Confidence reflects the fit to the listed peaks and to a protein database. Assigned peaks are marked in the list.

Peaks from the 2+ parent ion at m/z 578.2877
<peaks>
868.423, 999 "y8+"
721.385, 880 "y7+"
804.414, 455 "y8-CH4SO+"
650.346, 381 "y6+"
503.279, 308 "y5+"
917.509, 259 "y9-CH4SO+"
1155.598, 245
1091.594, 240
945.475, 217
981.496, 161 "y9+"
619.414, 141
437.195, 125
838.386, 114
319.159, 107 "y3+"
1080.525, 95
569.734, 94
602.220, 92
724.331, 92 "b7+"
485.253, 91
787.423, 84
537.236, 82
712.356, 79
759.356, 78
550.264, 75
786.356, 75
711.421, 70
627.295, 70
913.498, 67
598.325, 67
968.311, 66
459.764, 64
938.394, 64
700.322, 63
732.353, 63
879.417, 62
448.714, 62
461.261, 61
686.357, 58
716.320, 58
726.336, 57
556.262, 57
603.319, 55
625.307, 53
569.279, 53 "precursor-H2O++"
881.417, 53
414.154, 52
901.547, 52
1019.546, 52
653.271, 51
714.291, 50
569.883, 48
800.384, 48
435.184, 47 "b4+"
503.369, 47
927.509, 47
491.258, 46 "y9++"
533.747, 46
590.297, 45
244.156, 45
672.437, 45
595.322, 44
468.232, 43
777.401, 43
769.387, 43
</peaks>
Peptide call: SSIM(ox)AFAIGN(deam)K
How sure: secure, 98%
Chemical formula: C50H82N12O17S
Intensity explained: 49%
Bond coverage: 7 of 10
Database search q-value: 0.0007
Protein match: Collagen alpha-3(VI) chain (COL6A3, P12111)
Residues: 575-585
Species: Homo sapiens
Observed mass: 1154.561 Da

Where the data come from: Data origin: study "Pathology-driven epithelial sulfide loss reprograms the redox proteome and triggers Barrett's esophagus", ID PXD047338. Sample: Homo sapiens. Protease: trypsin. The instrument in this experiment was timsTOF Pro 2.